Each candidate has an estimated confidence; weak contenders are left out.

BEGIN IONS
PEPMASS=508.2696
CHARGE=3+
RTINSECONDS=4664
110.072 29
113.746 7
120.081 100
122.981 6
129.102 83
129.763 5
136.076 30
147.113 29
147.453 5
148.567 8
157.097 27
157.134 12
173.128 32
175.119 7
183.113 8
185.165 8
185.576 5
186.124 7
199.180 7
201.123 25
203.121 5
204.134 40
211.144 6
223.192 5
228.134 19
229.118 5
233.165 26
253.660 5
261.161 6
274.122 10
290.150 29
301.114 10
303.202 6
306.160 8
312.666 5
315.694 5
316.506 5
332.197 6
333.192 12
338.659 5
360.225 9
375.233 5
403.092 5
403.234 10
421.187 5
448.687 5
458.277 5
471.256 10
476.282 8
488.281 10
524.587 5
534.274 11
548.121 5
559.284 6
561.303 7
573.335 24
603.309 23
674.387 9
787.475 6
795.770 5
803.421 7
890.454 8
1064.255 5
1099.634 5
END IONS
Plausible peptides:
* IFAAMVSSLDQGVGK 99%
Elemental formula: C67H111N17O21S
Monoisotopic mass: 1521.7861 Da
Mass error: +0.6 ppm
Explained intensity: 52%
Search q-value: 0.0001
Order not shown by the fragments: I1-F2, S8-L9
What each peak is:
imm F	120.081
y1-H2O+	129.102
y1+	147.113
y2-H2O+	186.124
y2+	204.134
a2+	233.165
b2+	261.161
AAM internal	274.122
FAA internal	290.150
DQG internal	301.114
y3+	303.202
b3+	332.197
y4+	360.225
b4+	403.234
FAAM internal	421.187
y5-NH3+	471.256
y5+	488.281
b5+	534.274
y6+	603.309
y8+	803.421
y9+	890.454

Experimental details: Proteolysis was carried out with trypsin. Mass spectrometer: Q Exactive.